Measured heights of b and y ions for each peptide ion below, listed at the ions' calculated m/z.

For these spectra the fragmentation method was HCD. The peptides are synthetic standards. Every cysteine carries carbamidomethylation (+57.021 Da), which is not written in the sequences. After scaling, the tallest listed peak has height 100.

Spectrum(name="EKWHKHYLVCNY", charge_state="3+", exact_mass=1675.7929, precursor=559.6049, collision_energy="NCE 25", peaks=[(182.081, 55.1, "y1"), (296.124, 10.2, "y2"), (444.224, 3.1, "b3"), (456.155, 5.9, "y3"), (505.254, 4.7, "b7^2"), (561.796, 8.2, "b8^2"), (581.283, 6.3, "b4"), (611.330, 54.0, "b9^2"), (691.345, 51.1, "b10^2"), (710.335, 7.6, "y10^2"), (748.367, 100.0, "b11^2"), (1122.584, 2.2, "b8")])

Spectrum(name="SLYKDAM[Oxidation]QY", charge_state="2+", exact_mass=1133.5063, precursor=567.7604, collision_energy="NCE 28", peaks=[(182.081, 35.3, "y1"), (201.123, 67.4, "b2"), (310.140, 18.5, "y2"), (339.676, 0.8, "b6^2"), (364.187, 6.3, "b3"), (413.194, 11.1, "b7^2"), (457.175, 7.1, "y3"), (467.702, 4.6, "y7^2"), (477.223, 5.6, "b8^2"), (492.282, 1.5, "b4"), (524.244, 1.6, "y8^2"), (528.212, 1.3, "y4"), (607.309, 8.8, "b5"), (678.346, 18.9, "b6"), (771.334, 27.4, "y6"), (825.381, 56.4, "b7"), (934.398, 100.0, "y7"), (953.440, 25.5, "b8"), (1047.482, 1.1, "y8")])

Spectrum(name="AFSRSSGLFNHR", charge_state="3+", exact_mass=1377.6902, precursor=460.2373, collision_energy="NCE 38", peaks=[(156.593, 5.1, "y2^2"), (175.119, 100.0, "y1"), (213.614, 5.9, "y3^2"), (219.113, 7.1, "b2"), (287.148, 10.8, "y4^2"), (312.178, 32.2, "y2"), (343.690, 1.8, "y5^2"), (372.201, 2.7, "y6^2"), (426.221, 70.1, "y3"), (459.233, 1.9, "y8^2"), (462.246, 5.3, "b4"), (537.284, 6.8, "y9^2"), (549.278, 3.9, "b5"), (573.289, 79.9, "y4"), (580.800, 68.0, "y10^2"), (602.797, 5.4, "b11^2"), (636.310, 4.6, "b6"), (654.334, 48.8, "y11^2"), (686.373, 7.9, "y5"), (693.331, 78.0, "b7"), (743.395, 12.8, "y6"), (806.416, 26.2, "b8"), (830.427, 8.6, "y7"), (917.459, 15.3, "y8"), (953.484, 1.9, "b9"), (1067.527, 2.1, "b10")])

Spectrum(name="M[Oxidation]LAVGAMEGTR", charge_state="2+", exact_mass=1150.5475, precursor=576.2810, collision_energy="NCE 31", peaks=[(175.119, 4.5, "y1"), (261.127, 65.4, "b2"), (332.164, 50.5, "b3"), (333.188, 8.9, "y3"), (431.232, 3.7, "b4"), (462.231, 4.2, "y4"), (593.271, 8.9, "y5"), (664.308, 12.3, "y6"), (721.330, 100.0, "y7"), (820.398, 78.3, "y8"), (891.435, 84.1, "y9"), (1004.519, 7.5, "y10")])